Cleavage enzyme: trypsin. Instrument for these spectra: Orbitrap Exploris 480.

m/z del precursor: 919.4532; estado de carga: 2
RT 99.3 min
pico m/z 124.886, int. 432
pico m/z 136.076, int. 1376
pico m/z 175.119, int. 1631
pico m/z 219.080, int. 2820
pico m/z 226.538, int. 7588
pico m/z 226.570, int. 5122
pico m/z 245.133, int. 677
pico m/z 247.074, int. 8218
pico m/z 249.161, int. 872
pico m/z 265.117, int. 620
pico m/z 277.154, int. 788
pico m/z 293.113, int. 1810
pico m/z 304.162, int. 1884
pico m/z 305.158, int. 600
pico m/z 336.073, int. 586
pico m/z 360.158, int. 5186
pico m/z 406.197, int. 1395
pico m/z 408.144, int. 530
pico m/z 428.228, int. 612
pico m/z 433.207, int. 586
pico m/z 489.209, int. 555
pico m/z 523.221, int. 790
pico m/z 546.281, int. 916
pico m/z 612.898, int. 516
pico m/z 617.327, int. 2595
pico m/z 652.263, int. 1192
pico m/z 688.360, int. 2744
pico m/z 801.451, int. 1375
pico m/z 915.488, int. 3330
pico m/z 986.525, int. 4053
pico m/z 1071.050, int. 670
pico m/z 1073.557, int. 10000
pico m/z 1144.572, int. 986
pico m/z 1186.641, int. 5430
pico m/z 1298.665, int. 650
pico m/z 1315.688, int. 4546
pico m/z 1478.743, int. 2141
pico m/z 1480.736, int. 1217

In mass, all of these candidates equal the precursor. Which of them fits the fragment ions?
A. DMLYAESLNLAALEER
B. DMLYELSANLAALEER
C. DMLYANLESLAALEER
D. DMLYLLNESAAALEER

The answer is DMLYELSANLAALEER, option B. In terms of matched b and y ions, the counts are 13 for A, 17 for B, 12 for C and 11 for D.

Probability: 99%
Explained peaks: Y immonium 136.08; y1 175.12; a2 219.08; int. ML 245.13; b2 247.07; int. LY-CO 249.16; int. YE-CO 265.12; int. LY 277.15; int. YE 293.11; y2 304.16; b3 360.16; int. LYE 406.20; y3 433.21; b4 523.22; y4 546.28; y5 617.33; b5 652.26; y6 688.36; y7 801.45; y8 915.49; y9 986.53; y10 1073.56; y11 1186.64; y12-NH3 1298.67; y12 1315.69; y13 1478.74